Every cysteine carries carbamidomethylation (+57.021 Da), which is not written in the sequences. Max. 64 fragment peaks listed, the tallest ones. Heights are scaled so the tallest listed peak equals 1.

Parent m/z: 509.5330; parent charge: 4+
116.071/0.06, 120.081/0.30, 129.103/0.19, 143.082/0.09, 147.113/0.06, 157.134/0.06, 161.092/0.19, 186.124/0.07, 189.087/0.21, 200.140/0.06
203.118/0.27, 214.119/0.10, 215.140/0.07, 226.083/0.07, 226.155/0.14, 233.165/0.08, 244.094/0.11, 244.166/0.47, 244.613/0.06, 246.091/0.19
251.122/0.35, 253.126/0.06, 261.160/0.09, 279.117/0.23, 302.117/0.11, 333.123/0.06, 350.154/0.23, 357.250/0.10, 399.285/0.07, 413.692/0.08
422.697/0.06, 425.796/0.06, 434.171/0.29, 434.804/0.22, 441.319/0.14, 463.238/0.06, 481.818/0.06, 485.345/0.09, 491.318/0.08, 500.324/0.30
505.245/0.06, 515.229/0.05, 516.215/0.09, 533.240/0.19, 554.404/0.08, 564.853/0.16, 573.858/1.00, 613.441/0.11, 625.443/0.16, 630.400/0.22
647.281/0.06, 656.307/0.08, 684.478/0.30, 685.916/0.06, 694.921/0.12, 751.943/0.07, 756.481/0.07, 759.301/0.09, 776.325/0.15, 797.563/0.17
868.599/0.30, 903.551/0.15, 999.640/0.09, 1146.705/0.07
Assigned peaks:
- y1+, 147.113
- y2+, 244.166
- y3+, 357.250
- y4+, 485.345
- y5+, 613.441
- y6+, 684.478
- y7+, 797.563
- y7++, 399.285
- y8+, 868.599
- y8++, 434.804
- y9+, 999.640
- y9++, 500.324
- y10+, 1146.705
- y10++, 573.858
- y11++, 630.400
- y12++, 694.921
- y13++, 751.943
- b2+, 189.087
- b4+, 434.171
- b5+, 533.240
- b6+, 647.281
- b7+, 776.325
- y1-H2O+, 129.103
- y2-H2O+, 226.155
- y12-H2O++, 685.916
- b3-H2O+, 302.117
- b5-H2O+, 515.229
- b5-NH3+, 516.215
- b7-NH3+, 759.301
- a2+, 161.092
- a5+, 505.245
- internal NV-CO, 186.124
- internal AK, 200.140
- internal NV, 214.119
- internal NE-H2O, 226.083
- internal IF-CO, 233.165
- internal NE, 244.094
- internal MN, 246.091
- internal FM-CO, 251.122
- internal IF, 261.160
- internal FM, 279.117
- internal SMN, 333.123
- internal FMA, 350.154
- internal IAKK, 441.319
- internal IFMA, 463.238
- imm F, 120.081
Candidate: TSMNVNEIFMAIAKKLPK (prob. 98%)
Formula: C91H155N23O25S2
Precursor mass error: +1.1 ppm
Cleavages seen: 15 of 17
Species: Homo sapiens
Observed mass: 2034.103 Da
Residues whose order the peaks leave open: T1-S2, M3-N4

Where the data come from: The sample derives from Homo sapiens. Digestion was done with trypsin. Fragmentation by HCD.